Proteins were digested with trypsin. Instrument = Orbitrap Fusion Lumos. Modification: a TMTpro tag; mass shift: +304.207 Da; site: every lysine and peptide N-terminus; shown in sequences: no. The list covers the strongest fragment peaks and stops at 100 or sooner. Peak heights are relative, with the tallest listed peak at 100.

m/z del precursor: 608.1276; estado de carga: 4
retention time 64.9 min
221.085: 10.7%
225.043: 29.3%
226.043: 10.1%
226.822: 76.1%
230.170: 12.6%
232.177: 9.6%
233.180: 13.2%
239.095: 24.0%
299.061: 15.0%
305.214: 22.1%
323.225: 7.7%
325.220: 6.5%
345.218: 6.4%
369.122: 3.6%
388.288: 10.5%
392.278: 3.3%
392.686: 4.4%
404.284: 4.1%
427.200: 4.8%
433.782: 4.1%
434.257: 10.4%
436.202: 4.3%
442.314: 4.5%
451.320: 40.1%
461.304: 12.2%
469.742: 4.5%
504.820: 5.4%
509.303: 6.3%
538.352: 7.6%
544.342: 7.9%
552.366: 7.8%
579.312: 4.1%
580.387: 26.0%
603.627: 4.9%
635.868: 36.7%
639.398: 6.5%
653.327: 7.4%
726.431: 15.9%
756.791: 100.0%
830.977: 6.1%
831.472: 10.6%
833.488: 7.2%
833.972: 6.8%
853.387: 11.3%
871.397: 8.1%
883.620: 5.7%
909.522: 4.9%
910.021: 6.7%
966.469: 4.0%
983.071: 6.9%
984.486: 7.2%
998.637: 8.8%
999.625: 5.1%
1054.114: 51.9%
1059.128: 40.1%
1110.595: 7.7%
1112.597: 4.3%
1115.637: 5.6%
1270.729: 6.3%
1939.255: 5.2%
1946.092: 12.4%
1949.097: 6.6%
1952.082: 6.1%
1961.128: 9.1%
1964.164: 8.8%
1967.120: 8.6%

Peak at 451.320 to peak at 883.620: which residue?
A difference of 432.300 is observed; it matches lysine (K) with a TMTpro tag, residue mass 432.302.

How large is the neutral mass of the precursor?
(m/z − 1.00728) × 4 = 2428.481 Da.

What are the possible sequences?
EKAAFDYLKK
Confidence: near certain, 99%
Other candidates: none

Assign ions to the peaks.
cleaved tag (305.214), b2++ (433.782), b1 (434.257), y2++ (442.314), y1 (451.320), b4++ (504.820), y4++ (580.387), p-H2O++++ (603.627), b6++ (635.868), y2 (883.620), b6 (1270.729)

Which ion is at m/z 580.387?
You are looking at y4++ at m/z 580.387, which corresponds to the last 4 residues (YLKK), charge 2+.

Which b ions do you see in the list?
b1, b2, b4 and b6.